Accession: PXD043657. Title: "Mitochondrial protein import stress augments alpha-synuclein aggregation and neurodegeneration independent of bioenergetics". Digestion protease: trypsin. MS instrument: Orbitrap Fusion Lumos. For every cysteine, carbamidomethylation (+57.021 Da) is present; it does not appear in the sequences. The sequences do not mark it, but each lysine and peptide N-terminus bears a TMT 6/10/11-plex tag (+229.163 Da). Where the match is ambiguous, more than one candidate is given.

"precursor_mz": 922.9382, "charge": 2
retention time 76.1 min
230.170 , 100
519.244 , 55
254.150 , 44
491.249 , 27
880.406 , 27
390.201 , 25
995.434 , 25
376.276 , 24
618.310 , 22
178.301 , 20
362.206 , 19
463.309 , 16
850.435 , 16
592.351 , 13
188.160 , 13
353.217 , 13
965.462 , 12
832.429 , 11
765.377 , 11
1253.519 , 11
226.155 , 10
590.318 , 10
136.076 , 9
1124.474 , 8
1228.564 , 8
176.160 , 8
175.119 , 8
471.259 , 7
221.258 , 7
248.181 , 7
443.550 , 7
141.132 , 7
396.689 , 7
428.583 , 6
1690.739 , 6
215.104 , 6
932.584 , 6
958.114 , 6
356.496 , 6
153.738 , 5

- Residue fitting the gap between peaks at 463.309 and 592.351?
  The separation is 129.042, consistent with glutamate (E) at residue mass 129.043.

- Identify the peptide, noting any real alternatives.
  CEVFDDEEESK
Probability: 0.99
Alternatives: none in contention

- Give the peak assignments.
  230.170 [tag ion], 362.206 [a1], 376.276 [y1], 390.201 [b1], 463.309 [y2], 491.249 [a2], 519.244 [b2], 590.318 [a3], 592.351 [y3], 618.310 [b3], 765.377 [b4], 832.429 [y5-H2O], 850.435 [y5], 880.406 [b5], 965.462 [y6], 995.434 [b6], 1124.474 [b7], 1253.519 [b8]

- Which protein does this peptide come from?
  Cilia- and flagella-associated protein 36 (Cfap36, Q8C6E0), residues 37 to 47.

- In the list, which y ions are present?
  y1, y2, y3, y5 and y6.